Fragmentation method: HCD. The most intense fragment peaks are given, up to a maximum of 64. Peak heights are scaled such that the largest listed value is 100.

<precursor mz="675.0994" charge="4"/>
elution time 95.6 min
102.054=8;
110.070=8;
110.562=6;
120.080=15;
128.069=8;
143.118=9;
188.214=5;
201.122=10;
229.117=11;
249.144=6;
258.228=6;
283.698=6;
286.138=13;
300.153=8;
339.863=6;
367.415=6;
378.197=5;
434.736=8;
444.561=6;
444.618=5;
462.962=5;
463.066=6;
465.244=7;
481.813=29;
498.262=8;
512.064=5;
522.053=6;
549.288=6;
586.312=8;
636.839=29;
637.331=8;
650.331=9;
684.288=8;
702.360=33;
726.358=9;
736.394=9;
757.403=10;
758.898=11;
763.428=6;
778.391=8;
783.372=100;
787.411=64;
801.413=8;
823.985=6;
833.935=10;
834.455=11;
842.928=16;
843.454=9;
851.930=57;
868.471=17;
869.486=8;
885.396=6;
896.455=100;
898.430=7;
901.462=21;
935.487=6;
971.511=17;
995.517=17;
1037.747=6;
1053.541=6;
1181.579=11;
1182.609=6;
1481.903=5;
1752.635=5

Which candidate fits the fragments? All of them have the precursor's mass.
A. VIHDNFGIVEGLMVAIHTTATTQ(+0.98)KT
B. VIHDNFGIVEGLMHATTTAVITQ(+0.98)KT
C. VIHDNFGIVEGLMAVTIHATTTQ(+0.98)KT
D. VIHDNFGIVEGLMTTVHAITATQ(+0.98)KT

Answer: D, VIHDNFGIVEGLMTTVHAITATQ(+0.98)KT. The b and y ions that match come to 14 for A, 13 for B, 13 for C and 19 for D.

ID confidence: high
Matched peaks: y_5 549.288, y_6 650.331, y_7 763.428, y_8 834.455, y_9 971.511, y_11(2+) 586.312, y_12(2+) 636.839, y_13(2+) 702.360, y_14(2+) 758.898, y_15(2+) 787.411, y_16(2+) 851.930, y_17(2+) 901.462, b_4 465.244, b_6 726.358, b_7 783.372, b_8 896.455, b_9 995.517, b_9(2+) 498.262, b_11 1181.579, y_1-H2O 102.054, y_10-NH3 1053.541, y_15-H2O(2+) 778.391, y_16-H2O(2+) 842.928, internal TV 201.122, internal VE 229.117, internal VEG 286.138, internal EGL 300.153, imm(H) 110.070, imm(F) 120.080